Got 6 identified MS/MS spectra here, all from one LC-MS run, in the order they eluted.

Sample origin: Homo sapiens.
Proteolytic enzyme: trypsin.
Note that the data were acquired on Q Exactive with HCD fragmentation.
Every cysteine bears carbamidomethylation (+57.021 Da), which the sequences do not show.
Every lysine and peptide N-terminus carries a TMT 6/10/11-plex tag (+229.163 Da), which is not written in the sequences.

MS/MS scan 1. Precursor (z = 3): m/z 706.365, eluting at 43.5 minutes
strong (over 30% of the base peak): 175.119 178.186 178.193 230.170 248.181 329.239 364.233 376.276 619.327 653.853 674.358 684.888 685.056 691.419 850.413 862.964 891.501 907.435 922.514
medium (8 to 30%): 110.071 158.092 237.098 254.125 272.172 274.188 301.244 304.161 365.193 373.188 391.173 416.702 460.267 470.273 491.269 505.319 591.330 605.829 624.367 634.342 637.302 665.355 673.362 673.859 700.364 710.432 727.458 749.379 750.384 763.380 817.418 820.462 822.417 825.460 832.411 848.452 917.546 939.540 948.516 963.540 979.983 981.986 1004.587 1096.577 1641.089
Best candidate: SSSQSGSGPSSPDSVLRPR
Conf.: 99%
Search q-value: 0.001 | Protein's organism: Homo sapiens
Labelled peaks:
158.092: y1-NH3
175.119: y1
230.170: tag ion
272.172: y2
364.233: y6++
470.273: y8++
491.269: b3
591.330: a4
605.829: y11++
619.327: b4
634.342: y12++
700.364: precursor-H2O+++
710.432: y6-NH3
727.458: y6
763.380: b6
822.417: a7
825.460: y7-NH3
850.413: b7
907.435: b8
922.514: y8-NH3
939.540: y8
1096.577: y10-NH3

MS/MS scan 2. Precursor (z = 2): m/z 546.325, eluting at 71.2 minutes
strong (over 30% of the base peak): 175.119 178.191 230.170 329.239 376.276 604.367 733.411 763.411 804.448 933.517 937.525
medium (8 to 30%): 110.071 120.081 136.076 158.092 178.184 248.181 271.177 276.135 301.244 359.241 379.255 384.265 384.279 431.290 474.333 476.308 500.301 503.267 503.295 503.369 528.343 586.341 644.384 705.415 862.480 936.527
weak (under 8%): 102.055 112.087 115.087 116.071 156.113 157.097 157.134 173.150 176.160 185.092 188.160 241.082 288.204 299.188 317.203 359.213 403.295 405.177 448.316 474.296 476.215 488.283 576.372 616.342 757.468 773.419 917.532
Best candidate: VFQEALR
Conf.: 99%
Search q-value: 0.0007 | Protein's organism: Homo sapiens
Labelled peaks:
102.055: Imm-E
112.087: Imm-R-NH3
120.081: Imm-F
158.092: y1-NH3
175.119: y1
230.170: tag ion
271.177: y2-NH3
288.204: y2
301.244: a1
329.239: b1
359.241: y3
405.177: internal FQE
448.316: a2
476.215: internal FQEA
476.308: b2
488.283: y4
576.372: a3
604.367: b3
616.342: y5
705.415: a4
733.411: b4
763.411: y6
804.448: b5
917.532: b6

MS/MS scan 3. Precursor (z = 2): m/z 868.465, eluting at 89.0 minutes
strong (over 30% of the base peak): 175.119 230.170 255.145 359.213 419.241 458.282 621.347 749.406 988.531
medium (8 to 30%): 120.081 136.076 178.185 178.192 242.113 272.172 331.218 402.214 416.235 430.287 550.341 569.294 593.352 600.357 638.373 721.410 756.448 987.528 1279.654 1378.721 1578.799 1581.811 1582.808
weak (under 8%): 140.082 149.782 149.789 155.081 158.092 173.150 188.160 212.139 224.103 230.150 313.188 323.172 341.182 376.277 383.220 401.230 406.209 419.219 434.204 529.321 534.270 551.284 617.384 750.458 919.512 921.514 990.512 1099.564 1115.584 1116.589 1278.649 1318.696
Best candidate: EVYQPGSVLDFPR
Conf.: 99%
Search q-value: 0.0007 | Protein's organism: Homo sapiens
Labelled peaks:
120.081: Imm-F
136.076: Imm-Y
155.081: internal PG
158.092: y1-NH3
175.119: y1
224.103: internal PGS-H2O
230.170: tag ion
242.113: internal PGS
255.145: y2-NH3
272.172: y2
331.218: a1
341.182: internal PGSV
359.213: b1
401.230: y3-H2O
402.214: y3-NH3
419.241: y3
430.287: a2
458.282: b2
534.270: y4
569.294: internal PGSVLD
593.352: a3
621.347: b3
721.410: a4
749.406: b4
987.528: y9
990.512: b7
1115.584: y10
1116.589: y10 iso1
1278.649: y11

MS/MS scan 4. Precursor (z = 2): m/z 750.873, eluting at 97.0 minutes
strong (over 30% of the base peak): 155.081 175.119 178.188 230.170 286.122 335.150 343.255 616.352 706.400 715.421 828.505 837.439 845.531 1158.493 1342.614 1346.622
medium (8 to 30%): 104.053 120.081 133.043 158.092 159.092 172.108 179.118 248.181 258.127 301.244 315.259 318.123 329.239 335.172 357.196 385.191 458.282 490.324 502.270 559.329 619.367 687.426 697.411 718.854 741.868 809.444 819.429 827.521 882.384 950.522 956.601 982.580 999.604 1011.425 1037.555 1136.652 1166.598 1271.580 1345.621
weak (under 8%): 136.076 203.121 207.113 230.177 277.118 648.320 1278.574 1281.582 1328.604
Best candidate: LFESMLSECR
Conf.: 99%
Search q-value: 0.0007 | Protein's organism: Homo sapiens
Labelled peaks:
104.053: Imm-M
120.081: Imm-F
133.043: Imm-C(cam)
158.092: y1-NH3
175.119: y1
230.170: tag ion
315.259: a1
318.123: y2-NH3
335.150: y2
343.255: b1
490.324: b2
619.367: b3
706.400: b4
741.868: precursor-H2O++
809.444: a5
819.429: b5-H2O
837.439: b5
882.384: y7
950.522: b6
1011.425: y8
1037.555: b7
1158.493: y9
1166.598: b8

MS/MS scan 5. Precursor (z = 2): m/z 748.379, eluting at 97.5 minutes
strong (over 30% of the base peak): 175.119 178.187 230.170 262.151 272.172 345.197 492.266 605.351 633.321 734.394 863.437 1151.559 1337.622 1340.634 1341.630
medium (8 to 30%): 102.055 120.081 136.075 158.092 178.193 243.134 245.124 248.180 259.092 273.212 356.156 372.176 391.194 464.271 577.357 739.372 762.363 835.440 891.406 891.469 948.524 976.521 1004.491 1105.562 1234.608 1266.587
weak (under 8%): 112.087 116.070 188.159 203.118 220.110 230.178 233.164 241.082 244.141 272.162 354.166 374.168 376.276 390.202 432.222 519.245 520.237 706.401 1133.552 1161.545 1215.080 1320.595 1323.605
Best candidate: DFLEELEESR
Conf.: 99%
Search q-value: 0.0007 | Protein's organism: Homo sapiens
Labelled peaks:
102.055: Imm-E
112.087: Imm-R-NH3
120.081: Imm-F
158.092: y1-NH3
175.119: y1
230.170: tag ion
241.082: internal EE-H2O
243.134: internal LE
244.141: y2-H2O
245.124: y2-NH3
259.092: internal EE
262.151: y2
345.197: b1
354.166: internal LEE-H2O
372.176: internal LEE
374.168: y3-NH3
390.202: internal FLE
391.194: y3
464.271: a2
492.266: b2
519.245: internal FLEE
520.237: y4
577.357: a3
605.351: b3
633.321: y5
706.401: a4
734.394: b4
739.372: precursor-H2O++
762.363: y6
835.440: a5
863.437: b5
891.406: y7
948.524: a6
976.521: b6
1004.491: y8
1105.562: b7
1133.552: y9-H2O
1151.559: y9
1234.608: b8

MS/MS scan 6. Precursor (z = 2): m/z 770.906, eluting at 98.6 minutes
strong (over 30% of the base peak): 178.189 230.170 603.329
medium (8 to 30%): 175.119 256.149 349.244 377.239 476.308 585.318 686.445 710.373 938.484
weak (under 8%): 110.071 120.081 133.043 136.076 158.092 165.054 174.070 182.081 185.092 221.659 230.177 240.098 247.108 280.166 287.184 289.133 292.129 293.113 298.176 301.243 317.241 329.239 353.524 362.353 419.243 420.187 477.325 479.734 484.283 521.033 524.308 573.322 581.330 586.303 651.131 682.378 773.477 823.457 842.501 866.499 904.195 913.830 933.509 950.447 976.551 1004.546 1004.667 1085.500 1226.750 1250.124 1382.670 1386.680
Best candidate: FFGEIDPSLMR
Conf.: 99%
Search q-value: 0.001 | Protein's organism: Homo sapiens
Labelled peaks:
120.081: Imm-F
158.092: y1-NH3
175.119: y1
185.092: internal PS
230.170: tag ion
280.166: internal PSL-H2O
289.133: y2-NH3
298.176: internal PSL
349.244: a1
377.239: b1
419.243: y3
524.308: b2
581.330: b3
585.318: y5-H2O
586.303: y5-NH3
603.329: y5
682.378: a4
710.373: b4
823.457: b5
938.484: b6